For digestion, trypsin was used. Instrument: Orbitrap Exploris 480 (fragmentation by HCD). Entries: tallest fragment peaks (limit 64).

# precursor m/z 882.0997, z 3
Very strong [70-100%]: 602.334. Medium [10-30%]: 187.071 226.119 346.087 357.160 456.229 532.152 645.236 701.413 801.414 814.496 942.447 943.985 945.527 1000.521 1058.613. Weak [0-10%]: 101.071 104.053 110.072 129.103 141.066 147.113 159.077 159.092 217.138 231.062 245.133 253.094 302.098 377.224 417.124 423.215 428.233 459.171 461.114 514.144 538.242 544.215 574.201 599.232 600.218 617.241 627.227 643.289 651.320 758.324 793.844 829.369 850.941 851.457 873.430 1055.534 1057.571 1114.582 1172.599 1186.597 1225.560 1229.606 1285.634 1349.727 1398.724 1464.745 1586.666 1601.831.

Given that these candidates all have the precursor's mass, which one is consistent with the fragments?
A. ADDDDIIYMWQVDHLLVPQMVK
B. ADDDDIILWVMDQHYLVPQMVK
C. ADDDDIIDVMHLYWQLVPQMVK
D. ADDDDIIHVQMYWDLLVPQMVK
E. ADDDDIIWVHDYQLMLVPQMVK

E, which is ADDDDIIWVHDYQLMLVPQMVK.

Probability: 99%
What each peak is: y1 147.113; y3 377.224; y5 602.334; y6 701.413; y7 814.496; y8 945.527; y9 1058.613; y11 1349.727; y12 1464.745; y13 1601.831; y13^2 801.414; y14^2 850.941; y15^2 943.985; y16^2 1000.521; y18^2 1114.582; y20^2 1229.606; b2 187.071; b3 302.098; b4 417.124; b5 532.152; b6 645.236; b7 758.324; b13 1586.666; b13^2 793.844; y1-18 129.103; b5-18 514.144; b6-18 627.227; a2 159.077; a6 617.241; int LM-28 217.138; int PQ 226.119; int DD 231.062; int LM 245.133; int HD 253.094; int DDD 346.087; int PQM 357.160; int WVH 423.215; int VPQM 456.229; int DDDI 459.171; int DDDD 461.114; int WVHD 538.242; int HDYQ 544.215; imm(Q) 101.071; imm(M) 104.053; imm(H) 110.072; imm(W) 159.092